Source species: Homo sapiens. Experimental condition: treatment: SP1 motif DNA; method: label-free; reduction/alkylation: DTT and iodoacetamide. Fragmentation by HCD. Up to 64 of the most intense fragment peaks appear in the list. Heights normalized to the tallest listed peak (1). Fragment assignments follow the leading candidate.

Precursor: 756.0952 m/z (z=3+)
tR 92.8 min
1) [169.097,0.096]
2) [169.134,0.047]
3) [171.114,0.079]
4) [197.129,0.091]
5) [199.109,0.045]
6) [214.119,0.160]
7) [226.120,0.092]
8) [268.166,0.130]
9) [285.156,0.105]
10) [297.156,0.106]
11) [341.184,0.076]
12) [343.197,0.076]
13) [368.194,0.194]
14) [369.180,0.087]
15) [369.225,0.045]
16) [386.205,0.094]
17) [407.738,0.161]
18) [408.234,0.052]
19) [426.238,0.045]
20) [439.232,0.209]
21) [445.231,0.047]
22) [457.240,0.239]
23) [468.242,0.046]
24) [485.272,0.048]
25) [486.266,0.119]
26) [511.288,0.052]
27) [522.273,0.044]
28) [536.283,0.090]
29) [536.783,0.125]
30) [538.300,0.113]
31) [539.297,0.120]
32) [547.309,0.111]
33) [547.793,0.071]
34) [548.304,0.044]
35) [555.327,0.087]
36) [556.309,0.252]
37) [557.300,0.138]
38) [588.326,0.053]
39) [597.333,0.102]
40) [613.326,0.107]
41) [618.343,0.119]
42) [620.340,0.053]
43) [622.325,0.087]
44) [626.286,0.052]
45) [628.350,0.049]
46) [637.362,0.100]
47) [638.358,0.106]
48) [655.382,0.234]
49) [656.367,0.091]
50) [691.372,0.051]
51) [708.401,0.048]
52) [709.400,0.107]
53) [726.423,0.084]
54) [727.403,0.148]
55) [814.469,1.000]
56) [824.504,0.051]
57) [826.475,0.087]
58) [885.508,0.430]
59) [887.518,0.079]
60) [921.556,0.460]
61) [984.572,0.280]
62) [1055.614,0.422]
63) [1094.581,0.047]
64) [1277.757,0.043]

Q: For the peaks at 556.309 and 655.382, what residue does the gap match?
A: Spacing 99.073 -> valine (V), residue mass 99.068.

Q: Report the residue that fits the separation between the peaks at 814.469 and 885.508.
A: The difference is 71.039, which corresponds to alanine (A), residue mass 71.037.

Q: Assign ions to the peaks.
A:
internal AP 169.097
internal PV-28 169.134
internal AV 171.114
internal PV 197.129
internal PT 199.109
b3 214.119
internal VAP 268.166
b4 285.156
internal ATAV 343.197
b5-18 368.194
b5 386.205
y8^2 407.738
internal PVASA 426.238
b6-18 439.232
b6 457.240
b7-18 538.300
y5 547.309
b7 556.309
y6 618.343
b8-18 637.362
b8 655.382
b9-18 708.401
b9 726.423
y8 814.469
y9 885.508
y10 984.572
y11 1055.614
b13-18 1094.581

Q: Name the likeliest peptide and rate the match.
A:
#1 AAAATAVVAPTSTVAVAPVASALEK: almost certain, 99%